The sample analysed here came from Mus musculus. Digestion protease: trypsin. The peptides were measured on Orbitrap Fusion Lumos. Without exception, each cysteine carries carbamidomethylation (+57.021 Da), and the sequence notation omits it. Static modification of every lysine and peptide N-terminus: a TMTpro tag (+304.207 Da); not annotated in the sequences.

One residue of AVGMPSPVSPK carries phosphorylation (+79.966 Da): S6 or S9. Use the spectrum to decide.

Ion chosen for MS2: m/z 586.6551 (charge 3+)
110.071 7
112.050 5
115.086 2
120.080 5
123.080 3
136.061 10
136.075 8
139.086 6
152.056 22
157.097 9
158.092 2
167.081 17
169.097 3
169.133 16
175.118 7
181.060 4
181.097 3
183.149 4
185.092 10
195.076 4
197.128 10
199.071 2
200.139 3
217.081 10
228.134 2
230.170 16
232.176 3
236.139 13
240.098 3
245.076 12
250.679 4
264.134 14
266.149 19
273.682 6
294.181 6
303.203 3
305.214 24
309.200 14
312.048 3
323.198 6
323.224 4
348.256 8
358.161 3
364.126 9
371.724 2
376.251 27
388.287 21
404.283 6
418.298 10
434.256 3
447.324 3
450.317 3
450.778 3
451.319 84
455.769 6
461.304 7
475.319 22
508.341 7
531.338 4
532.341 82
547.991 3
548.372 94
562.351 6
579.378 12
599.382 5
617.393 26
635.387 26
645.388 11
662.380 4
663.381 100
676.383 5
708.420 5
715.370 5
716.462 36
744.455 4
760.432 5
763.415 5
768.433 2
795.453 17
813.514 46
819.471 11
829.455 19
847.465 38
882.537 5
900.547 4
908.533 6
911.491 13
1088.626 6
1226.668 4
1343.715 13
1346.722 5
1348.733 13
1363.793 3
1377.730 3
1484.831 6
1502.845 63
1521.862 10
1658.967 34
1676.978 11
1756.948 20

There is a fit between y3 at 715.370, b6 at 847.465 and y5 at 911.491 and S9, and none between y3 at 715.370, b6 at 847.465 and y5 at 911.491 and S6. S9 is the site: AVGMPSPVS[Phospho]PK.

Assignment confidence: high
Ions assigned: y1 at 451.32 | y2 at 548.37 | y3 at 715.37 | y5 at 911.49 | b1 at 376.25 | b2 at 475.32 | b3 at 532.34 | b4 at 663.38 | b5 at 760.43 | b6 at 847.47 | y3-H3PO4 at 617.39 | y3-H3PO4^2 at 309.20 | y4-H3PO4 at 716.46 | y5-H3PO4 at 813.51 | y6-H3PO4 at 900.55 | y6-H3PO4^2 at 450.78 | b6-H2O at 829.46 | a1 at 348.26 | a2 at 447.32 | a4 at 635.39 | a6 at 819.47 | internal-VG at 157.10 | internal-PS-H2O at 167.08 | internal-PV-CO at 169.13 | internal-PS at 185.09 | internal-PV at 197.13 | internal-PVS[Phospho] at 364.13 | tag ion at 305.21